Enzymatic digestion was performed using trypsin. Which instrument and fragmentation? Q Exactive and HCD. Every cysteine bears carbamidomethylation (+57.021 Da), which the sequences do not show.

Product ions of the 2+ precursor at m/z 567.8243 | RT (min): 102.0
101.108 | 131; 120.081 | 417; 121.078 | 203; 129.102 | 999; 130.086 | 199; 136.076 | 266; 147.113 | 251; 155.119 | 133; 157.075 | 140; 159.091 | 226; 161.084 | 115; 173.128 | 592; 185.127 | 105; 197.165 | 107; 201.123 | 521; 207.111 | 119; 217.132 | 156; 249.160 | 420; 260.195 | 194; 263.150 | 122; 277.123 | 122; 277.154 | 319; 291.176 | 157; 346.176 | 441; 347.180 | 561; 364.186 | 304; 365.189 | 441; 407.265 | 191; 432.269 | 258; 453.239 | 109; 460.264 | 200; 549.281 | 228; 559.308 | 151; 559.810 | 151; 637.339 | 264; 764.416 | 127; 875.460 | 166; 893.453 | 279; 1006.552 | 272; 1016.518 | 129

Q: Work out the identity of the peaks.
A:
a1+	101.108
imm. F	120.081
y1-H2O+	129.102
y1-NH3+	130.086
y1+	147.113
y2+	260.195
y3+	407.265
prec-NH3++	559.308
prec-NH3++ M+1	559.810
y6+	764.416
b7+	875.460
y7+	893.453
y8+	1006.552

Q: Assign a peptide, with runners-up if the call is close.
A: KLEEDIFIK, probability 99%